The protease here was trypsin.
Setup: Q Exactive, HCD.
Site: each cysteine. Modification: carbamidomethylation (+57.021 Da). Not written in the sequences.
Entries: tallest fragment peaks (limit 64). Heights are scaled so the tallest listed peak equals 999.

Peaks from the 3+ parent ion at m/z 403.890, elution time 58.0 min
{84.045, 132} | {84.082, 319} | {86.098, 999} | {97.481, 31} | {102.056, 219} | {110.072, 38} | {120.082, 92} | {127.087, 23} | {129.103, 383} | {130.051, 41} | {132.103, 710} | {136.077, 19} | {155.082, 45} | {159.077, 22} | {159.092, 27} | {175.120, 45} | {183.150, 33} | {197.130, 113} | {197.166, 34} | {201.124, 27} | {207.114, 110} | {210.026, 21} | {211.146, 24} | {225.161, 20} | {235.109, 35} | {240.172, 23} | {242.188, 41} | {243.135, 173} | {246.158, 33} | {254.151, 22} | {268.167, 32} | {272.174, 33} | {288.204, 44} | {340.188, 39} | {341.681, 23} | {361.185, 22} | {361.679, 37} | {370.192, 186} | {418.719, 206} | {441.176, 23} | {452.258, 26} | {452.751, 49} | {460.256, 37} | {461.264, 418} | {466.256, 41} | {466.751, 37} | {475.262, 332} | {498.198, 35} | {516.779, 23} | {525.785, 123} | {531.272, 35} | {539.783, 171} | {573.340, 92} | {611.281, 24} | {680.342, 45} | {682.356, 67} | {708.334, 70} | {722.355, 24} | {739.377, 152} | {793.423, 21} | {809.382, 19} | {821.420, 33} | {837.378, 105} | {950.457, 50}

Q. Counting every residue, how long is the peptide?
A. 11 residues in total.

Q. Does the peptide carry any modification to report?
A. No, none to report.

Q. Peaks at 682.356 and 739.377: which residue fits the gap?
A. Spacing 57.021 -> glycine (G), residue mass 57.021.

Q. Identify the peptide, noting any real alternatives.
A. {"KLSESHGPLEL": 0.99}

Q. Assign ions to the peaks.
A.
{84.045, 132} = Imm-E-H2O | {84.082, 319} = Imm-K-NH3 | {86.098, 999} = Imm-L/I | {97.481, 31} = ? | {102.056, 219} = Imm-E | {110.072, 38} = Imm-H | {120.082, 92} = ? | {127.087, 23} = int. GP-CO | {129.103, 383} = ? | {130.051, 41} = ? | {132.103, 710} = y(1) | {136.077, 19} = ? | {155.082, 45} = int. GP | {159.077, 22} = ? | {159.092, 27} = ? | {175.120, 45} = ? | {183.150, 33} = int. PL-CO | {197.130, 113} = ? | {197.166, 34} = ? | {201.124, 27} = int. LS | {207.114, 110} = ? | {210.026, 21} = ? | {211.146, 24} = int. PL | {225.161, 20} = b(2)-NH3 | {235.109, 35} = ? | {240.172, 23} = ? | {242.188, 41} = b(2) | {243.135, 173} = y(2)-H2O | {246.158, 33} = ? | {254.151, 22} = ? | {268.167, 32} = int. GPL | {272.174, 33} = ? | {288.204, 44} = ? | {340.188, 39} = int. PLE | {341.681, 23} = b(6)++ | {361.185, 22} = b(7)-H2O++ | {361.679, 37} = b(7)-NH3++ | {370.192, 186} = b(7)++ | {418.719, 206} = b(8)++ | {441.176, 23} = int. SESH | {452.258, 26} = ? | {452.751, 49} = ? | {460.256, 37} = ? | {461.264, 418} = ? | {466.256, 41} = b(9)-H2O++ | {466.751, 37} = b(9)-NH3++ | {475.262, 332} = b(9)++ | {498.198, 35} = ? | {516.779, 23} = ? | {525.785, 123} = ? | {531.272, 35} = b(10)-NH3++ | {539.783, 171} = b(10)++ | {573.340, 92} = ? | {611.281, 24} = ? | {680.342, 45} = ? | {682.356, 67} = b(6) | {708.334, 70} = ? | {722.355, 24} = b(7)-NH3 | {739.377, 152} = b(7) | {793.423, 21} = ? | {809.382, 19} = ? | {821.420, 33} = ? | {837.378, 105} = ? | {950.457, 50} = y(9)-H2O

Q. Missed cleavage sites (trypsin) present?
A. The missed-cleavage count is 1, with no cut after K1.